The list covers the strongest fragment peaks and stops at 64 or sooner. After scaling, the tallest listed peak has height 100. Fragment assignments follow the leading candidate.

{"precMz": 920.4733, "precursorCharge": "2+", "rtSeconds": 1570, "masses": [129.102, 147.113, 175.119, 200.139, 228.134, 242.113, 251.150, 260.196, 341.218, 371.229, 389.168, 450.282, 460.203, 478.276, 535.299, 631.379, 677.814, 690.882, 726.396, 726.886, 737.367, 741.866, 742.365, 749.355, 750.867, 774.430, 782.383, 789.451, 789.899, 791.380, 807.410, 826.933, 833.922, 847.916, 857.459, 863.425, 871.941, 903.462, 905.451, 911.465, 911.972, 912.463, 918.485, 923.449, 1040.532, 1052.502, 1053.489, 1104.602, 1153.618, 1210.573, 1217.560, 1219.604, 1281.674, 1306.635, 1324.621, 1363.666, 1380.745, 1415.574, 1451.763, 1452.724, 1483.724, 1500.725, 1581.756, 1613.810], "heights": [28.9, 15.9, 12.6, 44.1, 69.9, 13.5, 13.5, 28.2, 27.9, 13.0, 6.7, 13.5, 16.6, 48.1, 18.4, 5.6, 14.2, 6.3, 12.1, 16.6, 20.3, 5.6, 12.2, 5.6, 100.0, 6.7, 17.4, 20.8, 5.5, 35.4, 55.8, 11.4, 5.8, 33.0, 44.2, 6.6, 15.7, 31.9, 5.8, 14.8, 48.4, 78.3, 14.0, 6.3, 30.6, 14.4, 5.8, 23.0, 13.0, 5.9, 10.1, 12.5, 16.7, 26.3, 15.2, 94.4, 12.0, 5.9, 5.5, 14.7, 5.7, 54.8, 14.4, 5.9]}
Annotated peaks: 911.972 = prec-NH3 2+ | 903.462 = y7 | 1040.532 = y8 | 129.102 = y1-H2O | 260.196 = y2 | 1306.635 = b12-NH3 | 1281.674 = y10 | 460.203 = b5 | 147.113 = y1 | 911.465 = prec-H2O 2+ | 242.113 = b3-H2O | 1153.618 = y9 | 371.229 = y3-NH3 | 726.396 = y12 2+ | 1380.745 = y11 | 774.430 = y6 | 389.168 = b4 | 690.882 = y11 2+ | 1451.763 = y12
Likeliest peptide: STAEAVQLHEKEEQLK
Assignment confidence: confident, 99%
Chemical formula: C78H130N22O29 | Precursor error: -2.9 ppm | Share of listed intensity explained: 25% | Backbone bonds with an ion: 9 of 15 | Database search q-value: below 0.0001 | Measured neutral mass: 1838.932 Da | Residues the ladder does not order: S1-E4, K11-Q14
Probably co-isolated: NIIHGSDSVESANKEIK [z=2] - 228.134 = b2 | 341.218 = b3 | 478.276 = b4 | 535.299 = b5 | 631.379 = y5 | 918.485 = y8 | 923.449 = b9 | 1052.502 = b10 | 1210.573 = b12 | 1363.666 = y13 | 1500.725 = y14 | 1581.756 = b15 | 1613.810 = y15

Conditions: Taxon: Nasonia vitripennis. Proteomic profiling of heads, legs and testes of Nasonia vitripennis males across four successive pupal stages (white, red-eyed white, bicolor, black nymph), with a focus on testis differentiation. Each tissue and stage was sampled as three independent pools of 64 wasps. Protein cleavage by trypsin. The mass spectrometer was Q Exactive HF.